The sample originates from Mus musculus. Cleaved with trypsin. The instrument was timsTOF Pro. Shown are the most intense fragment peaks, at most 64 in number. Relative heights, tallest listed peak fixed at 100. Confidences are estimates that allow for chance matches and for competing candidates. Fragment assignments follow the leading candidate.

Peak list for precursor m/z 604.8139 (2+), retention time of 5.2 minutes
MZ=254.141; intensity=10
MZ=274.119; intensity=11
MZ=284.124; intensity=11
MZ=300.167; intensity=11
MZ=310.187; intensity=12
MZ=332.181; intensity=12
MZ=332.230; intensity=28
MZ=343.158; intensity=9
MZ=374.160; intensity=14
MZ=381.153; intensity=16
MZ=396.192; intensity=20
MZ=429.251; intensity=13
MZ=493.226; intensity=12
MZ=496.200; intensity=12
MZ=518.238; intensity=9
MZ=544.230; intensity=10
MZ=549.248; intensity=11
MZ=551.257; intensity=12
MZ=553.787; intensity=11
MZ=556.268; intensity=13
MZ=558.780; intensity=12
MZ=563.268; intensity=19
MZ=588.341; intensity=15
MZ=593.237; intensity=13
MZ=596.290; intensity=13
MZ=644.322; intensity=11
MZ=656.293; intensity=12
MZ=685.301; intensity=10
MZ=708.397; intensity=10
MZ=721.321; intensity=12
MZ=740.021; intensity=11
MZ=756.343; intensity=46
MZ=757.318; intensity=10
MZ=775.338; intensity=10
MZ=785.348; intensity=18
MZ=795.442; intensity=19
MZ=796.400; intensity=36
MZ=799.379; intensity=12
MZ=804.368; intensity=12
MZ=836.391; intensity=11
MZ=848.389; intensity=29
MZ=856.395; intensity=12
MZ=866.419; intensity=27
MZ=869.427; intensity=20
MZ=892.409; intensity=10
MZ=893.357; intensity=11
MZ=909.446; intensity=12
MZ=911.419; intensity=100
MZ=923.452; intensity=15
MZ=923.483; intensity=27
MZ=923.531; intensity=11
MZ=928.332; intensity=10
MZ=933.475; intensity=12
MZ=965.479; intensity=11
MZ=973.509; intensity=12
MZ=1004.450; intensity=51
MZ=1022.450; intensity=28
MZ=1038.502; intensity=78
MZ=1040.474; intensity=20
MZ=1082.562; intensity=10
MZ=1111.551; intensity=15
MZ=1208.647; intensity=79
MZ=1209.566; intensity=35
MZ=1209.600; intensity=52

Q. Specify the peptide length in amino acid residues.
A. 11 residues.

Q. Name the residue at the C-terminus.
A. Lysine (K)

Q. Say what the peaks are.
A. y7 (795.442), y9 +GA (923.483), y10 +D (1038.502), b3 +[Carbamidomethyl]-LDG (343.158), b5 +AH (551.257), b8 +APE (848.389), b4-H2O (396.192), parent-NH3 2+ (596.290)

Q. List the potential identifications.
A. [Carbamidomethyl]-LDGAHAPELTK 85%

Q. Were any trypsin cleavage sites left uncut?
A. None were missed.

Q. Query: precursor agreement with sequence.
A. The calculated m/z is 604.8171, so the error is -5.3 ppm.

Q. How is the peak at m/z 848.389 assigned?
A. m/z 848.389, ion b8, the first 8 residues (LDGAHAPE), charge 1+.